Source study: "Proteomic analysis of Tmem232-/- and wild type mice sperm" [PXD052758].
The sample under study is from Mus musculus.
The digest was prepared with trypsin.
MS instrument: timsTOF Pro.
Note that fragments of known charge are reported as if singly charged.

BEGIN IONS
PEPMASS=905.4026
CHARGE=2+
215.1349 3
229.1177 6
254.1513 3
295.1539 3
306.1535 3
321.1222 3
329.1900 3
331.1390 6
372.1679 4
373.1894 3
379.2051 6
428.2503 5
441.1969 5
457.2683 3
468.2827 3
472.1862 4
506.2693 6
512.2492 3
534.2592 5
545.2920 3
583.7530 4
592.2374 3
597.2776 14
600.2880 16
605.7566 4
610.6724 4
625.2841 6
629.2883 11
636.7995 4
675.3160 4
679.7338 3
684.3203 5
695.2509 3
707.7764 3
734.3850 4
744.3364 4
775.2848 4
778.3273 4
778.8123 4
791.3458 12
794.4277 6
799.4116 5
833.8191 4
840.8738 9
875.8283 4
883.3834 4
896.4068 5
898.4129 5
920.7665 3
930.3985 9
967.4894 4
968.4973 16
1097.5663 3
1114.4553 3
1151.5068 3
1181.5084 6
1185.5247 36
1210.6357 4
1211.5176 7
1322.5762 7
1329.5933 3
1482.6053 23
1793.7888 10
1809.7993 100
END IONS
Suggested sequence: EVVC[Carbamidomethyl]HPSAWDFYN[Deamidated]GK [possible, 40%]
Fragment matches: 1185.5247 = y10, 1482.6053 = y12, 597.2776 = a5, 791.3458 = y13++, 629.2883 = y5, 840.8738 = y14++, 930.3985 = y7, 1322.5762 = y11, 1181.5084 = b10, 229.1177 = b2, 625.2841 = b5, 896.4068 = parent-H2O++